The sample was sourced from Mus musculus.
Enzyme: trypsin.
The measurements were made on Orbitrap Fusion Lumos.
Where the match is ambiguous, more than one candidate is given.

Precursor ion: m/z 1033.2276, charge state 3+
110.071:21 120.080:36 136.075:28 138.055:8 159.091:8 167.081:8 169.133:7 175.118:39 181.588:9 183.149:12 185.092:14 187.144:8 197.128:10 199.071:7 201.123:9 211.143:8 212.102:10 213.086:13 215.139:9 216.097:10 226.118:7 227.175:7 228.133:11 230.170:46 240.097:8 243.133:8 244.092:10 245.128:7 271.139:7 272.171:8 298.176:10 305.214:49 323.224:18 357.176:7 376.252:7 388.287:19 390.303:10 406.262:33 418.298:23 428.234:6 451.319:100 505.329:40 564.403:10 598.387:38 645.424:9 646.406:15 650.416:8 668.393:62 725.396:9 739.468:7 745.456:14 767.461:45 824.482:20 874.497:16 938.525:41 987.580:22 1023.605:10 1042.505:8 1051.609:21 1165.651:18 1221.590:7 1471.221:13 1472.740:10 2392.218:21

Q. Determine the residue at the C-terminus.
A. K, lysine.

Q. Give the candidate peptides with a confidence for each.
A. [+304.2071]-TVYVGNLNSQTTTADQLLEFFK[+304.2071] (prob. 0.99)

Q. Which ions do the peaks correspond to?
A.
  451.319 y1
  598.387 y2
  745.456 y3
  874.497 y4
  987.580 y5
  406.262 b1
  505.329 b2
  668.393 b3
  767.461 b4
  824.482 b5
  938.525 b6
  1051.609 b7
  1165.651 b8
  739.468 a4
  215.139 internal LE-CO
  216.097 internal SQ
  227.175 internal LL
  228.133 internal NL
  243.133 internal LE
  244.092 internal DQ
  271.139 internal VGN
  357.176 internal DQL
  120.080 immonium F
  136.075 immonium Y
  305.214 tag ion

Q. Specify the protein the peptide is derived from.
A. Splicing regulatory glutamine/lysine-rich protein 1 (Srek1, Q8BZX4), residues 70 to 91.

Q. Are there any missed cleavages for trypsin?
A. No site was missed.